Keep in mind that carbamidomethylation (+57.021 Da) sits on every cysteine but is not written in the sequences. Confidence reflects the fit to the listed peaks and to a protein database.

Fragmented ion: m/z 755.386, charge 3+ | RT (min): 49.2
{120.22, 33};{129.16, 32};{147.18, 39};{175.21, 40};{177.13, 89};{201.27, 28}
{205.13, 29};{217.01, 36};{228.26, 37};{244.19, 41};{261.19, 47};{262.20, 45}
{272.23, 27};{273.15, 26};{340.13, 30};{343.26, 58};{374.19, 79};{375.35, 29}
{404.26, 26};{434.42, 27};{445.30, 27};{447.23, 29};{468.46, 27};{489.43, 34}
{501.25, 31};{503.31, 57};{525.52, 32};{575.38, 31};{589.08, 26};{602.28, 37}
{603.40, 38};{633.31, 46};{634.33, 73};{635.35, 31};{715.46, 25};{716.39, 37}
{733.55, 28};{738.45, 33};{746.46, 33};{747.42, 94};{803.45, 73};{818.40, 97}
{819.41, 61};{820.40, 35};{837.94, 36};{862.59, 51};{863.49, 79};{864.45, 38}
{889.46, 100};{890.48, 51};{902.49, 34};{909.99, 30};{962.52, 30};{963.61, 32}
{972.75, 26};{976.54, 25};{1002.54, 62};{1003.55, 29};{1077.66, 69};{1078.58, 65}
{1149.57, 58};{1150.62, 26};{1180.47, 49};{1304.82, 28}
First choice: EDKATVFATDAILAALMCAPR
Match confidence: 0.99
Modified residues: only the fixed ones
Matched intensity: 41%
Cleavages seen: 12 of 20
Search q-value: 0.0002
Fragment annotation:
- y8, 889.46
- y7, 818.40
- y6, 747.42
- y6++, 374.19
- y5, 634.33
- y9, 1002.54
- y7 13C, 819.41
- y3, 343.26
- b11, 1149.57
- y4, 503.31
- b8, 862.59
- y8 13C, 890.48
- y1, 175.21
- F immonium, 120.22
- b9, 963.61
- y5 13C, 635.35
- b11++, 575.38
- y9 13C, 1003.55
- y8++, 445.30
- y2, 272.23
- b11 13C, 1150.62

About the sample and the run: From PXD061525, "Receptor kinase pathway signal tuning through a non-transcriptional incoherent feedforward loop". This one is from Arabidopsis thaliana. Sample conditions: treatment: mock; material: seedlings; time: 2 h treatment; extract: anti-GFP immunoprecipitate, MAKR5 gel band 60-100 kDa. Digestion: trypsin. Mass spectrometer used: Orbitrap Fusion. Fragment m/z values are accurate only to about 0.5.